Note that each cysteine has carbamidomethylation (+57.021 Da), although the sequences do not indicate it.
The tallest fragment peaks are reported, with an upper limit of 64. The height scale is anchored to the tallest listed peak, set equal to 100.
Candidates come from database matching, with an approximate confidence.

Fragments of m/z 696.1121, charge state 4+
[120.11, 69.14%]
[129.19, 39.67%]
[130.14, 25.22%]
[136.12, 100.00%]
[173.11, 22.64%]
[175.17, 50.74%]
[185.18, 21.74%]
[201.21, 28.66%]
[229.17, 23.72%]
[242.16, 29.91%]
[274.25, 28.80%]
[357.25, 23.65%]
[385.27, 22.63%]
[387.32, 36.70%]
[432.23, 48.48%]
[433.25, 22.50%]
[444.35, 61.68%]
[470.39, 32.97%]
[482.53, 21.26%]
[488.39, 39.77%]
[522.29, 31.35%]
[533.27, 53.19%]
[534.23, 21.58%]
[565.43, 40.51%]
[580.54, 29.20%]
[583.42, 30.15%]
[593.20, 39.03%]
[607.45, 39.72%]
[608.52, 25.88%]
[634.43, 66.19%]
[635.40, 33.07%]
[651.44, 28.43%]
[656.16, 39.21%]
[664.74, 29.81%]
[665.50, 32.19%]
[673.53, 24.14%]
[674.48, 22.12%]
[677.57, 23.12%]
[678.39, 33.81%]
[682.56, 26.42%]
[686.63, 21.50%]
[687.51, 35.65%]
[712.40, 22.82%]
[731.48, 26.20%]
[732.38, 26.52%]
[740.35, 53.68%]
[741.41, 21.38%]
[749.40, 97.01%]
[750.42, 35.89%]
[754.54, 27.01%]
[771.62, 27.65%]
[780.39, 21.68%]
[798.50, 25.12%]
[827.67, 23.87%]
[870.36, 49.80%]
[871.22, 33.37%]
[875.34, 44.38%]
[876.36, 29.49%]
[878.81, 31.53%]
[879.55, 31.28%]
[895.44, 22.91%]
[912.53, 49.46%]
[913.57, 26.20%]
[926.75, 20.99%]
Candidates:
1. QLIEKDNALLKDIFDLYDTTGAER (confidence 90%)
Formula: C123H197N31O42; Monoisotopic mass: 2780.4232 Da; Precursor mass error: -1.4 ppm; Share of listed intensity explained: 37%; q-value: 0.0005; Protein's organism: Exaiptasia diaphana; Measured neutral mass: 2780.419 Da; Order taken from the database: Q1-L2, I3-Y17, G21-E23
Peak annotations: 120.11 (imm F); 136.12 (imm Y); 175.17 (y1+); 242.16 (b2+); 357.25 (y3-H2O+); 432.23 (y4+); 533.27 (y5+); 534.23 (y5+ M+1); 634.43 (y6+); 635.40 (y6+ M+1); 682.56 (b12-H2O++); 731.48 (y7-H2O+); 732.38 (y7-NH3+); 749.40 (y7+); 750.42 (y7+ M+1); 878.81 (y15++ or b15++); 895.44 (y8-NH3+ or b8-NH3+); 912.53 (b8+ or y8+); 926.75 (b16-H2O++ or y16-H2O++)

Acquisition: Biological source: Exaiptasia diaphana. Sample conditions: material: host tissue fraction (symbionts removed). Enzyme used for proteolysis: trypsin. Note that the data were acquired on Orbitrap Fusion Lumos with HCD fragmentation. The fragment scans are low resolution (about ±0.5 m/z).